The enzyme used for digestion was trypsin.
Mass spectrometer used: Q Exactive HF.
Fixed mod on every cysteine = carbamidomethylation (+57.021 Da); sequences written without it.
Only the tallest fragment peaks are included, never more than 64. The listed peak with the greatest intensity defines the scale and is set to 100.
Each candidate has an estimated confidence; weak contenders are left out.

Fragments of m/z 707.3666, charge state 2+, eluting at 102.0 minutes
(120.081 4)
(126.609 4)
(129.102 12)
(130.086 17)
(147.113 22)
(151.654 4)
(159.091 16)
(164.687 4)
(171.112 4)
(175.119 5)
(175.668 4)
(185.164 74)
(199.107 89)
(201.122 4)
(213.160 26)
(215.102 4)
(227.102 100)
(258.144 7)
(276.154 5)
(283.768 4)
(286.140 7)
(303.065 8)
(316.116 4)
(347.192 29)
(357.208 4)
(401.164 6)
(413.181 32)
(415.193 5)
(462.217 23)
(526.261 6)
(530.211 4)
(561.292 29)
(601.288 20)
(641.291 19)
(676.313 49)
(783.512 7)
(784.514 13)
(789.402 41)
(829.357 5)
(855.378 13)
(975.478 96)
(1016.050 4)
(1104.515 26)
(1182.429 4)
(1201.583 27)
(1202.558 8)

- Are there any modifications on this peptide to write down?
  Negative.

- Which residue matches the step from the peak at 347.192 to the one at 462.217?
  That is a gap of 115.025, so it matches aspartate (D) (residue mass 115.027).

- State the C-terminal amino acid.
  Lysine (K).

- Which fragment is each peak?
  y1 (147.113) | y2 (276.154) | y3 (347.192) | y4 (462.217) | y5 (561.292) | y6 (676.313) | y7 (789.402) | y8 (975.478) | y9 (1104.515) | y10 (1201.583) | y10++ (601.288) | b2 (213.160) | y1-H2O (129.102) | y1-NH3 (130.086) | y2-H2O (258.144) | a2 (185.164) | int(PE-CO) (199.107) | int(DV) (215.102) | int(PE) (227.102) | int(VDA) (286.140) | int(DAE) (316.116) | int(DVDA) (401.164) | int(PEW) (413.181) | int(PEWLD) (641.291) | Imm-W (159.091)

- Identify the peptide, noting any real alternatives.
  IVPEWLDVDAEK
Chance of being right: 99%